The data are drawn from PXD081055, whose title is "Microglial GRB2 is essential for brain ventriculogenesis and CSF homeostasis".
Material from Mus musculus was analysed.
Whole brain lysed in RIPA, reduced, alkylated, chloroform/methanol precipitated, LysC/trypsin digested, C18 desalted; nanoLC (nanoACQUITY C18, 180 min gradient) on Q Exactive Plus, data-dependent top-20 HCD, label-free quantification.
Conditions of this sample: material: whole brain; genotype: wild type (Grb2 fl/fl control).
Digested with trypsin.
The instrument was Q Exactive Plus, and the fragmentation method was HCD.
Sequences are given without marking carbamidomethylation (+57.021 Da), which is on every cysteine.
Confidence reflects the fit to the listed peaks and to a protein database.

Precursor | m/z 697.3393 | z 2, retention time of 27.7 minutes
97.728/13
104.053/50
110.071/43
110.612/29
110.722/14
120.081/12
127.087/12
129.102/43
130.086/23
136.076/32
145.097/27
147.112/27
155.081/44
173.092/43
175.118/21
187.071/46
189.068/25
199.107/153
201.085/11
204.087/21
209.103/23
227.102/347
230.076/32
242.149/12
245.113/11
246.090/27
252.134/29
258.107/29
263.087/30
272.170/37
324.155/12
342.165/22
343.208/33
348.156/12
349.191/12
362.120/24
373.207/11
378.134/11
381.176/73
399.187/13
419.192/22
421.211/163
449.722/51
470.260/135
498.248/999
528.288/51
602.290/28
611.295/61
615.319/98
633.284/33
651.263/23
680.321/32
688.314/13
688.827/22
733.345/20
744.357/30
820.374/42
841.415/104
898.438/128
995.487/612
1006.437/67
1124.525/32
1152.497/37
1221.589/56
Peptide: ATPEPGPESGQAPR, high, 99%
Mods: none
Elemental formula: C58H92N18O22
Calculated mass: 1392.6634 Da
Mass error: +0.5 ppm
Protein's organism: Mus musculus
Neutral mass: 1392.664 Da
Ions assigned: [(145.097, "a2"), (155.081, "b2-H2O"), (173.092, "b2"), (175.118, "y1"), (199.107, "int. TP"), (227.102, "int. PE"), (242.149, "a3"), (252.134, "b3-H2O"), (272.170, "y2"), (324.155, "int. PEP"), (343.208, "y3"), (381.176, "b4-H2O"), (399.187, "b4"), (421.211, "y8(2+)"), (449.722, "y9(2+)"), (498.248, "y10(2+)"), (528.288, "y5"), (602.290, "y12-H2O(2+)"), (611.295, "y12(2+)"), (615.319, "y6"), (688.827, "parent-NH3(2+)"), (744.357, "y7"), (841.415, "y8"), (898.438, "y9"), (995.487, "y10"), (1124.525, "y11"), (1221.589, "y12")]
Likely also present: ADAEGESDLENSR/2 at m/z 696.80, with b2 187.071, b3 258.107, y6 733.345, y7 820.374, y9 1006.437